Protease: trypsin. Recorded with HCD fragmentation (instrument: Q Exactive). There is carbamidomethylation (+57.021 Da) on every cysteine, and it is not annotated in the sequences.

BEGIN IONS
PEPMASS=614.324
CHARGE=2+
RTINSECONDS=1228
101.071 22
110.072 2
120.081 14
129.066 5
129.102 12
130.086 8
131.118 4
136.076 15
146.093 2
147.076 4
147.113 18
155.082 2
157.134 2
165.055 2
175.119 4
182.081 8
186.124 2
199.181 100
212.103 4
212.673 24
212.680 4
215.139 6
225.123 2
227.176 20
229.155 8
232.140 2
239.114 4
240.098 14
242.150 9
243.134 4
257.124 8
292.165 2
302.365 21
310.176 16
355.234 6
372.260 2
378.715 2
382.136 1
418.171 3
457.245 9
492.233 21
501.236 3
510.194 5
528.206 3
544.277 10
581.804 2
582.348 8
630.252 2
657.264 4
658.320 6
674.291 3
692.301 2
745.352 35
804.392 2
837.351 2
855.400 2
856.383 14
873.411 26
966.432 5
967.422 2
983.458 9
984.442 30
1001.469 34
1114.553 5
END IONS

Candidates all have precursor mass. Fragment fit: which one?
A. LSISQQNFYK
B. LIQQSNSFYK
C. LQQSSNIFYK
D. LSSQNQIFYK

Option B: LIQQSNSFYK. Matched ions (b and y): 4 for A, 12 for B, 7 for C and 5 for D.

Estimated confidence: 0.99
Fragment ions: Q immonium at 101.071, F immonium at 120.081, y1-H2O at 129.102, y1-NH3 at 130.086, Y immonium at 136.076, y1 at 147.113, a2 at 199.181, b2 at 227.176, internal-IQ at 242.150, internal-QQ at 257.124, y2-H2O at 292.165, y2 at 310.176, b3 at 355.234, y3 at 457.245, y8-H2O^2 at 492.233, y8^2 at 501.236, y4 at 544.277, y5 at 658.320, y6 at 745.352, y7-H2O at 855.400, y7-NH3 at 856.383, y7 at 873.411, y8-H2O at 983.458, y8-NH3 at 984.442, y8 at 1001.469, y9 at 1114.553